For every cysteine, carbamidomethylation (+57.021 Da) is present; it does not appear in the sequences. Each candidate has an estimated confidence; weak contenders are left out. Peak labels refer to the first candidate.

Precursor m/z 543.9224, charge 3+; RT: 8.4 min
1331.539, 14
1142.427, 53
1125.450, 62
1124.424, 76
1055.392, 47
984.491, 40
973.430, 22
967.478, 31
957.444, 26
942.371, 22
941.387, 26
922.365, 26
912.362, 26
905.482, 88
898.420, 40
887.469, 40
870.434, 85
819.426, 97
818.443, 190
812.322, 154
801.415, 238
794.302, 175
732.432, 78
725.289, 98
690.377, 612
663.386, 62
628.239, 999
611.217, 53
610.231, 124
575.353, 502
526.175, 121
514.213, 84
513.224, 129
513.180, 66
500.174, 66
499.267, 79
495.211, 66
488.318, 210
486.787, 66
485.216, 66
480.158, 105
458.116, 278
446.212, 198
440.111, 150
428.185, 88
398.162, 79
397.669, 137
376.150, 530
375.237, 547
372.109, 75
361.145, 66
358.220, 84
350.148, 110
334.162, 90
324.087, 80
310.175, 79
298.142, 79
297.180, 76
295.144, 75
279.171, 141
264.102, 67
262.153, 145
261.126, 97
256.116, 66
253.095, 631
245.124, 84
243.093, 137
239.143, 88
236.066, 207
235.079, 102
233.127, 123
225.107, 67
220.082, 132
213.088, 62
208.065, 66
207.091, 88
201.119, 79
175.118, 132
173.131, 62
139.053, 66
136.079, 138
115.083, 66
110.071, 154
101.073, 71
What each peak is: y1 +R (175.12) | y2 +S (262.15) | y3 +L (375.24) | y4 +I (488.32) | y5 +S (575.35) | y6 +D (690.38) | y7 +Q (818.44) | y8 +S (905.48) | b2 +DH (253.10) | b3 +P (350.15) | b5 +YD (628.24) | b6 +P (725.29) | b7 +S (812.32) | b9 +QD (1055.39) | b10 +S (1142.43) | y2-NH3 (245.12) | y5-H2O^2 (279.17) | y7-NH3 (801.42) | y8-H2O (887.47) | b2-H2O (235.08) | b5-H2O (610.23) | b7-H2O (794.30) | b8-H2O (922.37) | b10-H2O (1124.42) | DP internal (213.09) | PY-CO internal (233.13) | PY internal (261.13) | PYD internal (376.15) | imm. Q (101.07) | imm. H (110.07)
Candidate sequences: {"DHPYDPSQDSILSR": "very high, 99%"}
Theoretical neutral mass: 1628.7431 Da
Precursor error: +1.4 ppm
Explained intensity: 59%
Cleavages seen: 11 of 13
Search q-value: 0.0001
Measured neutral mass: 1628.745 Da
Order not shown by the fragments: D1-H2, Y4-D5

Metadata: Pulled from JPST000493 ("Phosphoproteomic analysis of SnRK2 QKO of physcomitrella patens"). Sample conditions: organism: Physcomitrella patens. Protease for the digest: trypsin. Tandem mass spectra were obtained on TripleTOF 5600.